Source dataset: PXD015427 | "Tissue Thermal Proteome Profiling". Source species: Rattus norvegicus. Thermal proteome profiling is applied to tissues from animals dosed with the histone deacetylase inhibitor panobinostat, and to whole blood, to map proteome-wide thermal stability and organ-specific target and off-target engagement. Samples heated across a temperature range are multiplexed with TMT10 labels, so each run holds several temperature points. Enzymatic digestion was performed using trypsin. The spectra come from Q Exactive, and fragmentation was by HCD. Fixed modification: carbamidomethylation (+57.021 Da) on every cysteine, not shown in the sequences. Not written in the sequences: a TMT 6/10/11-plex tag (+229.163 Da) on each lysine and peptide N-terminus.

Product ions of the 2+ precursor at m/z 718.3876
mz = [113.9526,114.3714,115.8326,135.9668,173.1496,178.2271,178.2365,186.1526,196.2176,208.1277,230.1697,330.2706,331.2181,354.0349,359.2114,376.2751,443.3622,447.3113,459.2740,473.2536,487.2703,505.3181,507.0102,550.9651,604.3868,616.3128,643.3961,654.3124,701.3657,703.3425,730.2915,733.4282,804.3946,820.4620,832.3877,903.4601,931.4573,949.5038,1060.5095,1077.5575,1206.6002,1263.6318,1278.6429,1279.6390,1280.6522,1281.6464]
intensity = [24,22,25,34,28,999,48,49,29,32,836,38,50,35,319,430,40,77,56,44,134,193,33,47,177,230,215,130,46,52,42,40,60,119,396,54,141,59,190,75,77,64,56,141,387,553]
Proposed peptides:
#1 EQESEVEK | 99%
Modifications: only the fixed ones; Formula: C55[13C]8H104N12[15N]2O23; Calculated monoisotopic mass: 1434.7608 Da; Explained intensity: 49%; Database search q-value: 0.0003; Protein match: Nuclear autoantigenic sperm protein (Nasp, Q66HD3); Position in protein: 172-179; Measured neutral mass: 1434.761 Da
Labelled peaks:
230.17 → cleaved tag
331.22 → a1
359.21 → b1
376.28 → y1
459.27 → a2
487.27 → b2
505.32 → y2
604.39 → y3
616.31 → b3
703.34 → b4
733.43 → y4
804.39 → a5
820.46 → y5
832.39 → b5
903.46 → a6
931.46 → b6
949.50 → y6
1077.56 → y7